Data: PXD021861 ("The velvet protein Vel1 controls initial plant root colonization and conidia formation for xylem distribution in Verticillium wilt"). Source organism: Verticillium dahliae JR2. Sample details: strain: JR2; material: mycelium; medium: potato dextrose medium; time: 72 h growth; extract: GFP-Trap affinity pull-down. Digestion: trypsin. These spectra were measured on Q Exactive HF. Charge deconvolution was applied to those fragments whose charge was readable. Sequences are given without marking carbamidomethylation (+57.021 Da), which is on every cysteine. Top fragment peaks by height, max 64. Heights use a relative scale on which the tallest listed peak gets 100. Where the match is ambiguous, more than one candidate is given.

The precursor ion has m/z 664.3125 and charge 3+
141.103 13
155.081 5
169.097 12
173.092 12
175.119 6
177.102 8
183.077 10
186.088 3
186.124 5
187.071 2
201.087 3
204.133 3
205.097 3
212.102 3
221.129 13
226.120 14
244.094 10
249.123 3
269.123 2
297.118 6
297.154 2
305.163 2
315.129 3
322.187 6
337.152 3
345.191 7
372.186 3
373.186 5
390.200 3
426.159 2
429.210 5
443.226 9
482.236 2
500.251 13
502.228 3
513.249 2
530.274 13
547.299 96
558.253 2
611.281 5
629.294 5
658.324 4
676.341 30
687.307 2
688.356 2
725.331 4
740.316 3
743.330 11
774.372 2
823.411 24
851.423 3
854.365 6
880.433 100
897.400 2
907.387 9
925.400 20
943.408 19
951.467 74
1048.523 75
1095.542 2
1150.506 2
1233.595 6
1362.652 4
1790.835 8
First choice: EAGGEGKEGGAPAGFEPQFR
Conf.: very high, 99%
Modifications: none; Calculated mass: 1989.9181 Da; Mass error: -1.2 ppm; Cleavages seen: 12 of 19; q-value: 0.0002; Stretches of unproven order: E1-A2, E5-K7, G9-A11, P17-Q18
Identified fragments: 880.433 (y7+); 547.299 (y4+); 1048.523 (y9+); 951.467 (y8+); 676.341 (y5+); 823.411 (y6+); 925.400 (b11-H2O+); 943.408 (b11+); 226.120 (int PQ); 141.103 (int AP-CO); 530.274 (y4-NH3+); 173.092 (a2+); 169.097 (int AP); 183.077 (b2-H2O+); 244.094 (int GGE); 1790.835 (y18+); 177.102 (int GF-CO); 1233.595 (y12+); 297.118 (b4-H2O+); 175.119 (y1+); 322.187 (y2+); 854.365 (b10-H2O+); 186.124 (int GK); 611.281 (b7-H2O+); 373.186 (int PQF); 629.294 (b7+); 658.324 (y5-H2O+); 1362.652 (y13+); 372.186 (int GEGK); 315.129 (b4+); 205.097 (int GF); 502.228 (int FEPQ); 740.316 (b8-H2O+); 186.088 (int AGG); 201.087 (b2+); 187.071 (int GE); 426.159 (b5-H2O+); 297.154 (int GAPA); 1150.506 (b14-H2O+); 305.163 (y2-NH3+)